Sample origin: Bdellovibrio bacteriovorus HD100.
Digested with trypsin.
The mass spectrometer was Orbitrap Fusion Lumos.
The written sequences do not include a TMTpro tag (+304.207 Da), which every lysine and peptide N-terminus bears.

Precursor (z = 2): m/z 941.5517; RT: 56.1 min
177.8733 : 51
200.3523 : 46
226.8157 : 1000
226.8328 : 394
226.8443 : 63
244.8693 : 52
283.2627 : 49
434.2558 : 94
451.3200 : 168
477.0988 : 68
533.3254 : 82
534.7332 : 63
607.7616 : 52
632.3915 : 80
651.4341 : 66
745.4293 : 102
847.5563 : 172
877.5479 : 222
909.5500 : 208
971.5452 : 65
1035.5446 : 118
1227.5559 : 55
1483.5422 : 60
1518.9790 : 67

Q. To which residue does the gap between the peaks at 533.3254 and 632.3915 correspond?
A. The separation is 99.0661, consistent with valine (V) at residue mass 99.0684.

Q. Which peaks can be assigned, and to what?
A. 451.32 -> y1; 651.43 -> y3; 847.56 -> y5; 434.26 -> b1; 533.33 -> b2; 632.39 -> b3; 1035.54 -> b7; 971.55 -> b7-CH4SO; 909.55 -> parent-CH4SO++

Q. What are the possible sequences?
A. EVVM(+15.99)AGQPVTVK [almost certain]